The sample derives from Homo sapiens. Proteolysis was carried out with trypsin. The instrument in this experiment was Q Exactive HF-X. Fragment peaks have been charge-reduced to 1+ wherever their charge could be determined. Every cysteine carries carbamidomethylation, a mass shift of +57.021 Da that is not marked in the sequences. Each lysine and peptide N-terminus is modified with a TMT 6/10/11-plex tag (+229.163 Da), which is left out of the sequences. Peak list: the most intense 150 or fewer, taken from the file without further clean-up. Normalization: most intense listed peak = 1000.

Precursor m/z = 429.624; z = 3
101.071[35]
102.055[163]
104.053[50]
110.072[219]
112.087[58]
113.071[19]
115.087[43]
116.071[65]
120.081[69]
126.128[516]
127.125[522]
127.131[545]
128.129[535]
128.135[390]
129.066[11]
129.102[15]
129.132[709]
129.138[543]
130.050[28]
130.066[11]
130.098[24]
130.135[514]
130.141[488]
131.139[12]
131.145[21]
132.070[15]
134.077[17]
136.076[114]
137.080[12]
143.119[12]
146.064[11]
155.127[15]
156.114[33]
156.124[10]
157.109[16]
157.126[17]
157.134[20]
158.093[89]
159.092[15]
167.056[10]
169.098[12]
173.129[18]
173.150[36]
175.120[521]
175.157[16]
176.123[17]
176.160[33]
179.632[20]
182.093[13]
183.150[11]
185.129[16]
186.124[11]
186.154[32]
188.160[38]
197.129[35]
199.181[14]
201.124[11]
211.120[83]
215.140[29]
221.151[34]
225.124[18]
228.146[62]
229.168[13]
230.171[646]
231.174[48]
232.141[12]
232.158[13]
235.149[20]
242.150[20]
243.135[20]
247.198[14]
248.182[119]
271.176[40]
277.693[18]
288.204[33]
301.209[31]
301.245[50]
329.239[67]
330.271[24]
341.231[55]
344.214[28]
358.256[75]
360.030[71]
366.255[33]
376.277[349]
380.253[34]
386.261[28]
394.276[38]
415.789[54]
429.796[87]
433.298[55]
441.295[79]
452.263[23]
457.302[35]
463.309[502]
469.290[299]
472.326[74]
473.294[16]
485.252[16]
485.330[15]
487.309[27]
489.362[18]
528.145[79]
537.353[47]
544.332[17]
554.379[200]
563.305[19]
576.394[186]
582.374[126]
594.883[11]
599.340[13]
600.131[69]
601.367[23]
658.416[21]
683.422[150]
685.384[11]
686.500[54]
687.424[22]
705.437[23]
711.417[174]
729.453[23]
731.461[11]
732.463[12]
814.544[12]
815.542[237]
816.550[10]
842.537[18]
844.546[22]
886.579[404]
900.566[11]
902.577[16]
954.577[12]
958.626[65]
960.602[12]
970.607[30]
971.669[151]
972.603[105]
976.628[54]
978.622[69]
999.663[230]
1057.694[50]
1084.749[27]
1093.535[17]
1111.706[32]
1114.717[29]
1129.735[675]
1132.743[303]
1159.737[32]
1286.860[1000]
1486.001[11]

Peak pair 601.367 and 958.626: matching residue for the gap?
It works out to 357.259, which fits lysine (K) with a TMT 6/10/11-plex tag (residue mass 357.258).

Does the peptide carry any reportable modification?
None.

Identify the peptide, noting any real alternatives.
- VKEALLR [firm]

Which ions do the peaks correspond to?
175.120 (y1), 288.204 (y2), 472.326 (y4), 601.367 (y5), 958.626 (y6), 329.239 (b1), 686.500 (b2), 815.542 (b3), 886.579 (b4), 999.663 (b5), 157.109 (y1-H2O), 158.093 (y1-NH3), 271.176 (y2-NH3), 301.245 (a1), 971.669 (a5), 1286.860 (prec), 102.055 (E immonium), 112.087 (R-NH3 immonium), 230.171 (intact tag), 126.128 (reporter), 127.125 (reporter), 127.131 (reporter), 128.129 (reporter), 128.135 (reporter), 129.132 (reporter), 129.138 (reporter), 130.135 (reporter), 130.141 (reporter), 131.139 (reporter), 131.145 (reporter), 176.123 (y1 isotope), 231.174 (intact tag isotope), 816.550 (b3 isotope)